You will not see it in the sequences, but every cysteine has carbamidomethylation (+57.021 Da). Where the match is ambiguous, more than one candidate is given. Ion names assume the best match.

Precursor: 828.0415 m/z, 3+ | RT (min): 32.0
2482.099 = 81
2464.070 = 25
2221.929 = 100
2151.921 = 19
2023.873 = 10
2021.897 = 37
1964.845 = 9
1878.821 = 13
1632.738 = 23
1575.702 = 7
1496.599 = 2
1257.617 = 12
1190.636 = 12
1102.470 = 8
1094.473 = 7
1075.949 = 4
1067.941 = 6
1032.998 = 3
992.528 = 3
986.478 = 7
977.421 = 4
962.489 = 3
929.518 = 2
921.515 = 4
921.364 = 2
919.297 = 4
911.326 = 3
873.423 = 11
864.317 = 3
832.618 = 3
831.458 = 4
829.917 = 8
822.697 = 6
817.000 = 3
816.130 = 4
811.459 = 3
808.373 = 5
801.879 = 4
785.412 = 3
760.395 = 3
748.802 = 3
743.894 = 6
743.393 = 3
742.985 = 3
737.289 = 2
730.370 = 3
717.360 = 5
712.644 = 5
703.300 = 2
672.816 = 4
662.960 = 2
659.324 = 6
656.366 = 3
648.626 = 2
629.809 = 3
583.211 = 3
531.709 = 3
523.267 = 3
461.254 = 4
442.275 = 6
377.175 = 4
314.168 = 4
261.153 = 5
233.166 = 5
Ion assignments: 659.32 y5, 873.42 y7, 1575.70 y13, 1632.74 y14, 1964.85 y17, 2021.90 y18, 1075.95 y19(2+), 2221.93 y20, 261.15 b2, 1496.60 b14, 808.37 y14-17(2+), 1102.47 y20-18(2+), 233.17 a2, 2482.10 parent, 314.17 int(IAE)
Possible identities:
* FIAEGSNMGCTQEAIDVFEAHR (0.90)
Chemical formula: C105H160N30O36S2; Calculated monoisotopic mass: 2481.1053 Da; Mass error: -1.1 ppm; Bond coverage: 9 of 21; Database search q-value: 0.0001; Source protein: Glutamate dehydrogenase (PDIGIT_LOCUS11818, A0A9W4UM32); Location: 332-353; Taxon: Periconia digitata; Neutral mass: 2481.103 Da

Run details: Origin (species): Periconia digitata. Recorded for this sample: strain: Y3 (CNCM I-4278); material: mycelium. The peptides result from digestion with trypsin. Spectrometer: timsTOF Pro.